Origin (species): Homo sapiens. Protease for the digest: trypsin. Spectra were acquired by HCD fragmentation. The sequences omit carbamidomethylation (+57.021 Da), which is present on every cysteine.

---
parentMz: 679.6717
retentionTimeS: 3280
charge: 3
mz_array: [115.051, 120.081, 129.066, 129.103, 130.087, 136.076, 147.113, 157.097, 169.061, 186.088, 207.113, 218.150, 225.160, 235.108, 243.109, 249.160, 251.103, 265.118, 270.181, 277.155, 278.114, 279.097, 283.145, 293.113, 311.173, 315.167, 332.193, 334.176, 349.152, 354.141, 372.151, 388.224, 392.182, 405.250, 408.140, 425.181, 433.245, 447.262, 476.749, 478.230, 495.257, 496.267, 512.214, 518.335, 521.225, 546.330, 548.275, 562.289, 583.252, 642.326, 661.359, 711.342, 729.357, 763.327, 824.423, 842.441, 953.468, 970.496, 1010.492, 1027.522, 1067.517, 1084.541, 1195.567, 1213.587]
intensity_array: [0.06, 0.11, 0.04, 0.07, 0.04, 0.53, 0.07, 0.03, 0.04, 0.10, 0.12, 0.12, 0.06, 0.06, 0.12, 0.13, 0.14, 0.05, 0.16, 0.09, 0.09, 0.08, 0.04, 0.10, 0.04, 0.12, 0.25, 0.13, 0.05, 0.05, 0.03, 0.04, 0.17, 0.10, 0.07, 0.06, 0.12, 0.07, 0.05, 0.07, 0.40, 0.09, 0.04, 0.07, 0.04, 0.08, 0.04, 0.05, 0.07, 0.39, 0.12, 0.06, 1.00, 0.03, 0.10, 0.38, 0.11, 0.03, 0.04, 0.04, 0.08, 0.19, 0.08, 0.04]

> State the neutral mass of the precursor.
With 1.00728 as the proton mass, (m/z − 1.00728) × 3 = 2035.993 Da.

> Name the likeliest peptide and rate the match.
VGIYLDYEGGQLSFYNAK (high, 99%)

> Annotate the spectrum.
y(6) = 729.357, Imm-Y = 136.076, y(4) = 495.257, y(5) = 642.326, y(7) = 842.441, y(3) = 332.193, y(10) = 1084.541, internal YLD = 392.182, b(3) = 270.181, internal DY-CO = 251.103, internal IY-CO = 249.160, internal GIY = 334.176, y(2) = 218.150, b(4) = 433.245, b(6) = 661.359, internal SF-CO = 207.113, internal GGQ = 243.109, y(3)-NH3 = 315.167, b(8) = 953.468, Imm-F = 120.081, internal GQ = 186.088, b(7) = 824.423, internal YE = 293.113, a(4) = 405.250, internal YN = 278.114, internal IY = 277.155, b(11) = 1195.567, b(5) = 546.330, internal DY = 279.097, internal GIYL = 447.262, y(1) = 147.113, a(5) = 518.335, internal DYE = 408.140, y(4)-NH3 = 478.230, a(2) = 129.103, y(6)-H2O = 711.342, internal GG = 115.051, internal SF = 235.108, internal FYN = 425.181, internal YE-CO = 265.118, internal YNA = 349.152, y(8)-H2O(2+) = 476.749, b(9) = 1010.492, internal LDYE = 521.225, y(9) = 1027.522, internal SFYN = 512.214, y(1)-NH3 = 130.087, y(11) = 1213.587, internal EGGQ = 372.151, y(8) = 970.496, b(2) = 157.097

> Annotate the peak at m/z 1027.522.
Assignment for m/z 1027.522: y(9), i.e. the last 9 residues (GQLSFYNAK), charge 1+.